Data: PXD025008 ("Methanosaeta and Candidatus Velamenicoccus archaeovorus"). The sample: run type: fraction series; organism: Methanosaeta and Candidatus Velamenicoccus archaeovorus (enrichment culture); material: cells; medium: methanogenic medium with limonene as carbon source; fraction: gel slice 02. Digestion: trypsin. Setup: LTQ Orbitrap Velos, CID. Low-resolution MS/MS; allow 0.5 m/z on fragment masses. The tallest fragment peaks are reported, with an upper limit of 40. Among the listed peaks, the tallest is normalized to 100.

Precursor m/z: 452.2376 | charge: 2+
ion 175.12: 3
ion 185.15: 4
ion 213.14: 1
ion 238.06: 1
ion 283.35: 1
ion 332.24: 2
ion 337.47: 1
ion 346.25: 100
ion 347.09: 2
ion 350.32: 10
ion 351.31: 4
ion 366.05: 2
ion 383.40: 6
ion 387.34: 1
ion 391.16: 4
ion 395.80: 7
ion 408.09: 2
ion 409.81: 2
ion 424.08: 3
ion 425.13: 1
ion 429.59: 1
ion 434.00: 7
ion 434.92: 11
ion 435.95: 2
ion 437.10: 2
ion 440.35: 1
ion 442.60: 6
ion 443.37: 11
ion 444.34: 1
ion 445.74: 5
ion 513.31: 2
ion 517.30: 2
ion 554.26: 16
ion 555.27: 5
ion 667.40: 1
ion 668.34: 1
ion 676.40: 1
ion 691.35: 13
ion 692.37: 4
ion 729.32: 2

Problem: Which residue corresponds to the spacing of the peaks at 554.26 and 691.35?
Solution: The peaks are 137.09 apart, matching histidine (H) with residue mass 137.06.

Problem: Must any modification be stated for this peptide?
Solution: No modifications to list.

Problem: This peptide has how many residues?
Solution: 7 residues.

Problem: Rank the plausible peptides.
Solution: IVHTYDR (very likely, 85%)

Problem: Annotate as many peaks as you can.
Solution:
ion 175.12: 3 y1+
ion 185.15: 4 a2+
ion 213.14: 1 ?
ion 238.06: 1 ?
ion 283.35: 1 ?
ion 332.24: 2 ?
ion 337.47: 1 ?
ion 346.25: 100 y5++
ion 347.09: 2 ?
ion 350.32: 10 b3+
ion 351.31: 4 b3+ isotope
ion 366.05: 2 ?
ion 383.40: 6 ?
ion 387.34: 1 ?
ion 391.16: 4 ?
ion 395.80: 7 y6++
ion 408.09: 2 ?
ion 409.81: 2 ?
ion 424.08: 3 ?
ion 425.13: 1 ?
ion 429.59: 1 ?
ion 434.00: 7 ?
ion 434.92: 11 ?
ion 435.95: 2 ?
ion 437.10: 2 ?
ion 440.35: 1 ?
ion 442.60: 6 ?
ion 443.37: 11 prec-H2O++
ion 444.34: 1 ?
ion 445.74: 5 ?
ion 513.31: 2 ?
ion 517.30: 2 ?
ion 554.26: 16 y4+
ion 555.27: 5 y4+ isotope
ion 667.40: 1 ?
ion 668.34: 1 ?
ion 676.40: 1 ?
ion 691.35: 13 y5+
ion 692.37: 4 y5+ isotope
ion 729.32: 2 b6+